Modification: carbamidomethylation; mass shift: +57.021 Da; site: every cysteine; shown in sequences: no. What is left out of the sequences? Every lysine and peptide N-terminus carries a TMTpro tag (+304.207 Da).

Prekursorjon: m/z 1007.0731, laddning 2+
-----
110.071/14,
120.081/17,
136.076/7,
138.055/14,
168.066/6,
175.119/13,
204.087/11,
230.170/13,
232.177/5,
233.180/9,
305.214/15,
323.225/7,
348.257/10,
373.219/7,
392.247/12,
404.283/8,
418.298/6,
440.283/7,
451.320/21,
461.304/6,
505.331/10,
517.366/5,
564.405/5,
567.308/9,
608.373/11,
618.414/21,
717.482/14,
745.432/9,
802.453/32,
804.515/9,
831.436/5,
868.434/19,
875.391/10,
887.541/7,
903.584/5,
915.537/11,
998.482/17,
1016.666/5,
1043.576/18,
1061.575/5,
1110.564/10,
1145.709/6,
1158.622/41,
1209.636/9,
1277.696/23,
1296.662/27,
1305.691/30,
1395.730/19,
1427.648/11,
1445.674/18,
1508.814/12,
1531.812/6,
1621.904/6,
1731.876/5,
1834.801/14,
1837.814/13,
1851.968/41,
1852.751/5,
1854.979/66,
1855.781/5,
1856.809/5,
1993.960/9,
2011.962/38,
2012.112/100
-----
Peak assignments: 175.119 y1 +R, 868.434 y7, 1110.564 y9 +LE, 1209.636 y10 +V, 1296.662 y11 +S, 1395.730 y12 +V, 1508.814 y13 +L, 1621.904 y14 +L, 392.247 b1 +S, 505.331 b2 +L, 618.414 b3 +L, 717.482 b4 +V, 804.515 b5 +S, 903.584 b6 +V, 1016.666 b7 +L, 1145.709 b8 +E, 802.453 y14-H2O++, 136.076 immonium Y, 305.214 intact tag
Plausible peptides:
1) SLLVSVLEYQTAVMR, 0.99
Mods: only the fixed ones
Chemical formula: C84[13C]7H154N20[15N]2O26S
Monoisotopic mass: 2012.1301 Da
Backbone bonds with an ion: 9 of 14
Observed mass: 2012.132 Da

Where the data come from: The sample derives from Rattus norvegicus. Sample details: material: hippocampus; time: aged (70 weeks old at start); tmt mix: ethanol gavage and water gavage rats; fraction: 22. Peptides were produced with trypsin as the protease. Measurements were performed with Q Exactive HF as the instrument.